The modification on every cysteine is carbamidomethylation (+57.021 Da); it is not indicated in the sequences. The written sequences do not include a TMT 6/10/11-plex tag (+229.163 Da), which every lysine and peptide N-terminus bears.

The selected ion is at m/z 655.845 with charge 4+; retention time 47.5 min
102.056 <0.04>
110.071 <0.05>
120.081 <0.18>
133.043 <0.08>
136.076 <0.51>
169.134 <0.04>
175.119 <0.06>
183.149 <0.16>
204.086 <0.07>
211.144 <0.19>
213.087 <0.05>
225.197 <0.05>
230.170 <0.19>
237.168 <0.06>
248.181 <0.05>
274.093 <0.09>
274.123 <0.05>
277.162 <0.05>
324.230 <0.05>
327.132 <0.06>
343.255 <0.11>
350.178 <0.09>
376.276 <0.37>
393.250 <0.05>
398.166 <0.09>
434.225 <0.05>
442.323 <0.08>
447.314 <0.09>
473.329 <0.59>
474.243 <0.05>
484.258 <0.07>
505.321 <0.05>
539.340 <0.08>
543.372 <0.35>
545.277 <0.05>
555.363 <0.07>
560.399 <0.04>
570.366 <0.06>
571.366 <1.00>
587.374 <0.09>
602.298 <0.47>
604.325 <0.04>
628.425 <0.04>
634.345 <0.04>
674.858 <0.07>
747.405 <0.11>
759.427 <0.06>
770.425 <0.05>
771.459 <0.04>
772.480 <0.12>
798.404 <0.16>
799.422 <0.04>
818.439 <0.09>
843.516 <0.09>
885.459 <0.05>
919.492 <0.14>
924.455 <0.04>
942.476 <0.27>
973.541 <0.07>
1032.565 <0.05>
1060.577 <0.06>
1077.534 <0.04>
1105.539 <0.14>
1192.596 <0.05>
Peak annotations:
- 376.276: y1 +K
- 473.329: y2 +P
- 237.168: y2^2
- 587.374: y3 +N
- 747.405: y4 +C
- 818.439: y5 +A
- 919.492: y6 +T
- 1032.565: y7 +I
- 1192.596: y8 +C
- 474.243: b2 +ED
- 545.277: b3 +A
- 602.298: b4 +G
- 885.459: b7 +PVS
- 942.476: b8 +G
- 1105.539: b9 +Y
- 924.455: b8-18
- 183.149: int PI-28
- 211.144: int PI
- 274.123: int IC
- 324.230: int PII
- 484.258: int PIIC
- 102.056: immonium E
- 133.043: immonium C(cam)
- 136.076: immonium Y
- 230.170: cleaved tag
Putative IDs:
  EDAGPVSGYPIICITACNPK | very high
Chemical formula: C109[13C]8H188N26[15N]2O35S2
Calculated mass: 2619.3442 Da
Share of listed intensity explained: 50%
Bond coverage: 14 of 19
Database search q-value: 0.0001
Order not shown by the fragments: E1-D2, P5-S7, P10-I12

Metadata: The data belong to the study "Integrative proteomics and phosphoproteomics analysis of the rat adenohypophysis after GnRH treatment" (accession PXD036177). Material from Rattus norvegicus was analysed. Sample details: material: adenohypophysis; multiplexed conditions: negative control and GnRH (gonadorelin) treated. Peptides were generated by digestion with trypsin. The instrument in this experiment was Q Exactive HF; ions were fragmented by HCD.